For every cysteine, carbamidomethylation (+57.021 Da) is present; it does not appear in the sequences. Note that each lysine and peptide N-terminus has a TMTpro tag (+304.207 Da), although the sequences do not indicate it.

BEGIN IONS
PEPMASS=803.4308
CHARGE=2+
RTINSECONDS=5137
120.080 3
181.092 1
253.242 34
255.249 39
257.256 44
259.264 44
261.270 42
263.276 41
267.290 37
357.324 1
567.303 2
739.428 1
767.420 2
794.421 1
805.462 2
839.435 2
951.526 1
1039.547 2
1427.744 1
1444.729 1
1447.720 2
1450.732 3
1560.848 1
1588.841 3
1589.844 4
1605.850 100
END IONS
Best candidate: FDSICNNK
Estimated probability: 0.30
Other candidates: none
Annotated peaks: 839.44 [y4]; 1039.55 [y6]; 567.30 [b2]; 767.42 [b4]; 739.43 [a4]; 794.42 [precursor-H2O++]; 1605.85 [precursor]; 120.08 [immonium F]

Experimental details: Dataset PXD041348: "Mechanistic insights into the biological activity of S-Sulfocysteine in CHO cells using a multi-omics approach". This one is from Cricetulus griseus. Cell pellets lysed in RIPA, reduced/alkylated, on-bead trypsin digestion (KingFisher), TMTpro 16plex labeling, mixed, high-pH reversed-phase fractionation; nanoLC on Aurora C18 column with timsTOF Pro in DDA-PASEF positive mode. The sample: run type: fraction series; strain: CHO-K1 GS; material: cells; extract: tryptic peptides, high pH reversed-phase fraction; fraction: fraction 3. Cleaved with trypsin. The data come from timsTOF Pro.